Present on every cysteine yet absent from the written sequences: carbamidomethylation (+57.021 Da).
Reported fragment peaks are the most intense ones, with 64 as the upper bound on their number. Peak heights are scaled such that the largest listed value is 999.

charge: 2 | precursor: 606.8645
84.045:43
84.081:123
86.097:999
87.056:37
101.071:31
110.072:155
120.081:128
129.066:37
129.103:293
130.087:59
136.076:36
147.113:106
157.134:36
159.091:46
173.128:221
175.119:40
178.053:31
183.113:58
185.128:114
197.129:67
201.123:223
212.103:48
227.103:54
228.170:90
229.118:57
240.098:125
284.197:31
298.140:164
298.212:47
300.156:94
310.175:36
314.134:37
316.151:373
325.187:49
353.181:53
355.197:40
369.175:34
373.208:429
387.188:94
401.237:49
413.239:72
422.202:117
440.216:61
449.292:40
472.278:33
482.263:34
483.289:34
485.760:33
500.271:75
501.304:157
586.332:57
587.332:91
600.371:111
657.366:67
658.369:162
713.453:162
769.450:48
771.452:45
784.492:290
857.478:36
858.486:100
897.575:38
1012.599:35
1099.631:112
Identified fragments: 147.113: y(1) | 373.208: y(3) | 501.304: y(4) | 600.371: y(5) | 713.453: y(6) | 784.492: y(7) | 897.575: y(8) | 449.292: y(8)^2 | 1012.599: y(9) | 1099.631: y(10) | 201.123: b(2) | 316.151: b(3) | 500.271: b(5) | 129.103: y(1)-H2O | 130.087: y(1)-NH3 | 355.197: y(3)-H2O | 483.289: y(4)-H2O | 183.113: b(2)-H2O | 298.140: b(3)-H2O | 482.263: b(5)-H2O | 173.128: a(2) | 472.278: a(5) | 157.134: internal LA-CO | 185.128: internal LA | 227.103: internal PE | 228.170: internal VK | 229.118: internal N[Deamidated]L | 284.197: internal ALV | 298.212: internal LAL | 300.156: internal N[Deamidated]LA | 387.188: internal SN[Deamidated]LA | 413.239: internal N[Deamidated]LAL | 84.045: Imm-E-H2O | 84.081: Imm-K-NH3 | 86.097: Imm-L/I
Suggested sequence: LSN[Deamidated]LALVKPEK (99%)
Monoisotopic mass: 1211.7125 Da | Precursor mass error: +1.6 ppm | Intensity explained: 73% | Bond coverage: 9 of 10 | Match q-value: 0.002 | Neutral mass: 1211.714 Da

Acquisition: The analysed material came from Mus musculus. Conditions of this sample: material: testis; genotype: wild type; extract: PDCD5 immunoprecipitate. Protease used: trypsin. These spectra were measured on Q Exactive Plus. The software merged each recognised isotope cluster into one peak at charge 1.